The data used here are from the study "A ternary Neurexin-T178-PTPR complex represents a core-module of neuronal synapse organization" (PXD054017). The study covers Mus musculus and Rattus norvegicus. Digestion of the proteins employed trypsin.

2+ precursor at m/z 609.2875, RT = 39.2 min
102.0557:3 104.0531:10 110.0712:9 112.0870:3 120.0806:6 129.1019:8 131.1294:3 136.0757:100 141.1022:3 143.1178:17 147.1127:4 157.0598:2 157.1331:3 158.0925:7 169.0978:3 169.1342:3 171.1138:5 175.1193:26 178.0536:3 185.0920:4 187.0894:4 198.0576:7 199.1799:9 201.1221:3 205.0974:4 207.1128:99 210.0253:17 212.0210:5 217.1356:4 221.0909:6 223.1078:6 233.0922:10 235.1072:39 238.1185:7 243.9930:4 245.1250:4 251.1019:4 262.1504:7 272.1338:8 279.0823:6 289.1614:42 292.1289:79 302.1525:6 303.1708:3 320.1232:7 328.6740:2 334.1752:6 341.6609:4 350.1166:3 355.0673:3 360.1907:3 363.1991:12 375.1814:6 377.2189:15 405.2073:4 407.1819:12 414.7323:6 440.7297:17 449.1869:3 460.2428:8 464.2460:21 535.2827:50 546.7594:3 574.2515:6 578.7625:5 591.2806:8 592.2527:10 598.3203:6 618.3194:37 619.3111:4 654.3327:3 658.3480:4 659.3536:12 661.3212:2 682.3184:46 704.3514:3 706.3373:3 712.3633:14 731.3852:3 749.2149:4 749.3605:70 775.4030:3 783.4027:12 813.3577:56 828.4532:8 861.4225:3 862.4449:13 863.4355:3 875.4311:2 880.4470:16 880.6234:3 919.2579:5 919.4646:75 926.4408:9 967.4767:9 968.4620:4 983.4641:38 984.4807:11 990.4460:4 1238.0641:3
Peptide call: AYGLMM(+15.99)ATTSR, probability 0.99
Elemental formula: C50H84N14O17S2
Backbone bonds with an ion: 9 of 10
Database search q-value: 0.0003
Annotated peaks:
  175.1193 y(1)
  262.1504 y(2)
  363.1991 y(3)
  464.2460 y(4)
  535.2827 y(5)
  682.3184 y(6)
  341.6609 y(6)++
  813.3577 y(7)
  407.1819 y(7)++
  926.4408 y(8)
  983.4641 y(9)
  235.1072 b(2)
  292.1289 b(3)
  158.0925 y(1)-NH3
  245.1250 y(2)-NH3
  618.3194 y(6)-CH4SO
  749.3605 y(7)-CH4SO
  375.1814 y(7)-CH4SO++
  862.4449 y(8)-CH4SO
  919.4646 y(9)-CH4SO
  207.1128 a(2)
  143.1178 int. GL-CO
  171.1138 int. GL
  221.0909 int. YG
  279.0823 int. MM(+15.99)
  302.1525 int. GLM
  334.1752 int. YGL
  350.1166 int. MM(+15.99)A
  449.1869 int. GLMM(+15.99)
  104.0531 Imm-M
  112.0870 Imm-R-NH3
  136.0757 Imm-Y